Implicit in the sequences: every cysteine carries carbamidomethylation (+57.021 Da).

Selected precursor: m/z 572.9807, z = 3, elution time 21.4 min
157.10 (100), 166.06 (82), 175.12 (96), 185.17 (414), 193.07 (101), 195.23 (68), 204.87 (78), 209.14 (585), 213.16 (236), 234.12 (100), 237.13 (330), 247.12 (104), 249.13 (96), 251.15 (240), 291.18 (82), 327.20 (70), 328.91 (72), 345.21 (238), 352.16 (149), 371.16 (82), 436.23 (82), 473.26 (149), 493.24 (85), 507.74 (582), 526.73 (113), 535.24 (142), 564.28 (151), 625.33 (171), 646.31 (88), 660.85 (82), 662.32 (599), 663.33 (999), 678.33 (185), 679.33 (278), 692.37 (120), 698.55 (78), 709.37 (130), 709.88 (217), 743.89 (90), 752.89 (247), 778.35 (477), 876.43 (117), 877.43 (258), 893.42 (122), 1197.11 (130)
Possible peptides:
1) VLSPADKTNVKAAW[Dioxidation]GK	40%
Precursor neutral mass: 1715.920 Da
Fragment ions:
y4+	493.24
y4++	247.12
y5+	564.28
y6+	692.37
y11++	625.33
y12++	660.85
y13++	709.37
y14++	752.89
b2+	213.16
y14-H2O++	743.89
a2+	185.17
SPAD internal	371.16
y13++ iso1	709.88

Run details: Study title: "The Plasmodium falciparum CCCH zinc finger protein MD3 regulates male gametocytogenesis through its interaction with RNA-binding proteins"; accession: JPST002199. Sample conditions: organism: Plasmodium falciparum. The sample was digested using trypsin. Fragmentation used: HCD.